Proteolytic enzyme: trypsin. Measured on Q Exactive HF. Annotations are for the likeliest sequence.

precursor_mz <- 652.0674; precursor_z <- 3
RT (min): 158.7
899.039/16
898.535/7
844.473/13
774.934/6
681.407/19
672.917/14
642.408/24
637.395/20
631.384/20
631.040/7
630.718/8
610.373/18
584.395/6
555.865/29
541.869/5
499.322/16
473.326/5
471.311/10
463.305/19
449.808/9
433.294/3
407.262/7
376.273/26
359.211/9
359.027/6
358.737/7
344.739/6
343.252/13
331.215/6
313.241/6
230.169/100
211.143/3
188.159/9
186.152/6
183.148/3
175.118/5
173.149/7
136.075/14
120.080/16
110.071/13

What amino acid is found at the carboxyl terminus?
K = lysine.

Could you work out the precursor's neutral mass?
1953.180 Da, the result of (m/z minus 1.00728) times 3.

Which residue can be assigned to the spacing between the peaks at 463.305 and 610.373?
The two peaks differ by 147.068; this matches phenylalanine (F), residue mass 147.068.

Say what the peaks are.
y1 +K(tmt) = 376.273; y2 +S = 463.305; y3 +F = 610.373; y4 +A = 681.407; y5 +Y = 844.473; b1 +(tmt)-E = 359.211; b2++ +K(tmt) = 358.737; b3++ +P = 407.262; b5++ +LA = 499.322; b6++ +L = 555.865; b7++ +Y = 637.395; b8++ +A = 672.917; a1 = 331.215; internal PL-CO = 183.148; internal PL = 211.143; imm F = 120.080; imm Y = 136.075; intact tag = 230.169

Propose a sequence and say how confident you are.
(tmt)-EK(tmt)PLALYAFSK(tmt) (prob. 0.99)

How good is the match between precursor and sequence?
Calc. m/z 652.0709, error -5.3 ppm.

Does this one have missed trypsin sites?
None.

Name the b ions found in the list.
b1, b2, b3, b5, b6, b7 and b8.

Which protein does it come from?
Aldehyde dehydrogenase family 3 member B1 (Aldh3b1, Q80VQ0, Mus musculus), residues 359 to 369 (shared; other genes: 3).